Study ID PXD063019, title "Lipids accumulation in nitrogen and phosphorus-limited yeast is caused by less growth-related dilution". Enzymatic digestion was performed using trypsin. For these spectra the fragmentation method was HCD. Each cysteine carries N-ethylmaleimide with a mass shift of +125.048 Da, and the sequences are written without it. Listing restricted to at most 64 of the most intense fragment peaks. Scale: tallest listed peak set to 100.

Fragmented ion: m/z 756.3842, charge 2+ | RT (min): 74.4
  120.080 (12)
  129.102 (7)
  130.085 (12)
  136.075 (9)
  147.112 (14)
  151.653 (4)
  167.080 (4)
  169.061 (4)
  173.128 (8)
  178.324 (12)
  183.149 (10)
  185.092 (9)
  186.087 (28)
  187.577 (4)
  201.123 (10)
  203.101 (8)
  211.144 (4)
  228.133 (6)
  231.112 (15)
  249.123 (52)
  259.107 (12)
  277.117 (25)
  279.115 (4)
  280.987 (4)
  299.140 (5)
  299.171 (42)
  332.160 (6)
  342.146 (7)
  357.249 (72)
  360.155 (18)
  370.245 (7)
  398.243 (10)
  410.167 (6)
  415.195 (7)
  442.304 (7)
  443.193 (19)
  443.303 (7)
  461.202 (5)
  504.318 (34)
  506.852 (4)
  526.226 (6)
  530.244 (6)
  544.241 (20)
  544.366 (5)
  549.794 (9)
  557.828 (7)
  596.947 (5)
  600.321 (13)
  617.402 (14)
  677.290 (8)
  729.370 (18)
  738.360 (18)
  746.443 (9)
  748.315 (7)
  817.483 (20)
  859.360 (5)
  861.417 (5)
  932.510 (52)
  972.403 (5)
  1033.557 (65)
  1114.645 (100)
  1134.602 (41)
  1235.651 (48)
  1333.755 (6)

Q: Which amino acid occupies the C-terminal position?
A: Lysine (K).

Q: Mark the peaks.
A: [(120.080, "immonium F"), (129.102, "y1-H2O"), (130.085, "y1-NH3"), (147.112, "y1"), (183.149, "internal PI-CO"), (185.092, "internal TT-H2O"), (203.101, "internal TT"), (211.144, "internal PI"), (249.123, "a2"), (259.107, "b2-H2O"), (277.117, "b2"), (357.249, "y3"), (360.155, "b3-H2O"), (461.202, "b4-H2O"), (504.318, "y4"), (617.402, "y5"), (746.443, "y6"), (748.315, "b7-H2O"), (817.483, "y7"), (932.510, "y8"), (1033.557, "y9"), (1134.602, "y10"), (1235.651, "y11")]

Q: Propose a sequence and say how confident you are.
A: EFTTTDAQ[Deamidated]LFPIK (almost certain, 99%)

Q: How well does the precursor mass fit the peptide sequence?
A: The m/z should be 756.3850 in theory, so the error is -1.1 ppm.